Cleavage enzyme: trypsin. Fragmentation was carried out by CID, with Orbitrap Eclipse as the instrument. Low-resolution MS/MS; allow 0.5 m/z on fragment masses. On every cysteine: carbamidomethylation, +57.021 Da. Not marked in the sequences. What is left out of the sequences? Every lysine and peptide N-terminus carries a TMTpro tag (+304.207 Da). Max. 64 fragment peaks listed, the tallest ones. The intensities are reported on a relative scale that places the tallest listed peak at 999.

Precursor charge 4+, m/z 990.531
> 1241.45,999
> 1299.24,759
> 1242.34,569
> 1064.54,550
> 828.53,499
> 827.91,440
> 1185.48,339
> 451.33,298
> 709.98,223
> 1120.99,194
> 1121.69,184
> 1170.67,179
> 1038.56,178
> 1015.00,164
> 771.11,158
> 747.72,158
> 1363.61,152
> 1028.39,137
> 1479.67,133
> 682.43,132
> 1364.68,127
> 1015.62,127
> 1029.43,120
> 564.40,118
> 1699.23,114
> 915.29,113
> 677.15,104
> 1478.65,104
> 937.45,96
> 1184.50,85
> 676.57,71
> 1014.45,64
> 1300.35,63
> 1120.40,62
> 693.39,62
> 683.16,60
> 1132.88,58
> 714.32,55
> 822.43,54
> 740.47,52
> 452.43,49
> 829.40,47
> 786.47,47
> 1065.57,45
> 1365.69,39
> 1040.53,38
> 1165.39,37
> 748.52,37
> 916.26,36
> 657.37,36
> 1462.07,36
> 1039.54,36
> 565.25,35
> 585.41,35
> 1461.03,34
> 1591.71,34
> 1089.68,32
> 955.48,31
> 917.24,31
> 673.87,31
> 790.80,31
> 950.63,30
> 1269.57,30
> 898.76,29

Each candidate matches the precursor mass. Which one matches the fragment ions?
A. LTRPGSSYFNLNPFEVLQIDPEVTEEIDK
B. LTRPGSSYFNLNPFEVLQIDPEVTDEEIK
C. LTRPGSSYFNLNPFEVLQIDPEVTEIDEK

Selected: B, LTRPGSSYFNLNPFEVLQIDPEVTDEEIK. The b and y ion matches total 20 for A, 23 for B and 20 for C.

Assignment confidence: 99%
Peak identities: 451.33: y(1), 564.40: y(2), 693.39: y(3), 822.43: y(4), 937.45: y(5), 1038.56: y(6), 1363.61: y(9), 682.43: y(9)^2, 1478.65: y(10), 1591.71: y(11), 714.32: b(10)^2, 771.11: b(11)^2, 827.91: b(12)^2, 1015.00: b(15)^2, 1064.54: b(16)^2, 1120.99: b(17)^2, 1184.50: b(18)^2, 1241.45: b(19)^2, 452.43: y(1) iso1, 565.25: y(2) iso1, 1039.54: y(6) iso1, 1364.68: y(9) iso1